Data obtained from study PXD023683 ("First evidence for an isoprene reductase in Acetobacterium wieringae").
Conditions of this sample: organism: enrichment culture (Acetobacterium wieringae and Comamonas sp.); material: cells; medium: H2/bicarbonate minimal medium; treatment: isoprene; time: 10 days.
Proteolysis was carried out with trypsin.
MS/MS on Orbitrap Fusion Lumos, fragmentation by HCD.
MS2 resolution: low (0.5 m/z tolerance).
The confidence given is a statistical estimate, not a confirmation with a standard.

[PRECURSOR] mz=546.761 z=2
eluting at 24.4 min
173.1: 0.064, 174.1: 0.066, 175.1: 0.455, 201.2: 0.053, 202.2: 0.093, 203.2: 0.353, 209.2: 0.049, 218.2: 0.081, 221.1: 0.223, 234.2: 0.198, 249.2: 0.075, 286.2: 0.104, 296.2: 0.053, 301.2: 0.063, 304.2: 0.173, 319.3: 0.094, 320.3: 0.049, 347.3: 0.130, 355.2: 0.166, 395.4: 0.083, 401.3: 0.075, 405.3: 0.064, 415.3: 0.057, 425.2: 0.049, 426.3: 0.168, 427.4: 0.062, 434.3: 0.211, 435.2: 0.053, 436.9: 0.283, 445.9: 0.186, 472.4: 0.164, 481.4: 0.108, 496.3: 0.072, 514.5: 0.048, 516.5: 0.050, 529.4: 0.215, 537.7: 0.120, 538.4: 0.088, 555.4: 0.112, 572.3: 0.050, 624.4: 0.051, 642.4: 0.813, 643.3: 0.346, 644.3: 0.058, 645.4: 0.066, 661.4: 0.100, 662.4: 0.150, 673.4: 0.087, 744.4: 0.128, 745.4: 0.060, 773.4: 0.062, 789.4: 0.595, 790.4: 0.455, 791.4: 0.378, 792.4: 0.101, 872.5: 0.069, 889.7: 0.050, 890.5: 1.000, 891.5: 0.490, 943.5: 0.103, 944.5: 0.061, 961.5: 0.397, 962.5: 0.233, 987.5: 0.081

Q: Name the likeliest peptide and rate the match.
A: MATFSEAHAK
Estimated probability: 99%
Other candidates: none in contention

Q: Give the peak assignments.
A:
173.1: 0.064 [n/a], 174.1: 0.066 [n/a], 175.1: 0.455 [a2], 201.2: 0.053 [y2-NH3], 202.2: 0.093 [n/a], 203.2: 0.353 [b2], 209.2: 0.049 [n/a], 218.2: 0.081 [y2], 221.1: 0.223 [n/a], 234.2: 0.198 [n/a], 249.2: 0.075 [n/a], 286.2: 0.104 [b3-H2O], 296.2: 0.053 [n/a], 301.2: 0.063 [n/a], 304.2: 0.173 [b3], 319.3: 0.094 [n/a], 320.3: 0.049 [n/a], 347.3: 0.130 [n/a], 355.2: 0.166 [y3], 395.4: 0.083 [y7++], 401.3: 0.075 [n/a], 405.3: 0.064 [n/a], 415.3: 0.057 [n/a], 425.2: 0.049 [n/a], 426.3: 0.168 [y4], 427.4: 0.062 [y4 M+1], 434.3: 0.211 [n/a], 435.2: 0.053 [n/a], 436.9: 0.283 [y8-H2O++], 445.9: 0.186 [y8++], 472.4: 0.164 [y9-H2O++], 481.4: 0.108 [y9++], 496.3: 0.072 [n/a], 514.5: 0.048 [n/a], 516.5: 0.050 [n/a], 529.4: 0.215 [n/a], 537.7: 0.120 [prec-H2O++], 538.4: 0.088 [n/a], 555.4: 0.112 [y5], 572.3: 0.050 [n/a], 624.4: 0.051 [y6-H2O], 642.4: 0.813 [y6], 643.3: 0.346 [y6 M+1], 644.3: 0.058 [n/a], 645.4: 0.066 [n/a], 661.4: 0.100 [n/a], 662.4: 0.150 [n/a], 673.4: 0.087 [n/a], 744.4: 0.128 [n/a], 745.4: 0.060 [n/a], 773.4: 0.062 [n/a], 789.4: 0.595 [y7], 790.4: 0.455 [n/a], 791.4: 0.378 [n/a], 792.4: 0.101 [n/a], 872.5: 0.069 [y8-H2O], 889.7: 0.050 [n/a], 890.5: 1.000 [y8], 891.5: 0.490 [y8 M+1], 943.5: 0.103 [y9-H2O], 944.5: 0.061 [n/a], 961.5: 0.397 [y9], 962.5: 0.233 [y9 M+1], 987.5: 0.081 [n/a]

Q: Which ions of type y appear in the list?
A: y2, y3, y4, y5, y6, y7, y8 and y9.

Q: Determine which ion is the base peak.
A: m/z 890.5 is due to y8, that is, the last 8 residues (TFSEAHAK), charge 1+.

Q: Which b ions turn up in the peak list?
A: b2 and b3.

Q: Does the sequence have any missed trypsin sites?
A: None.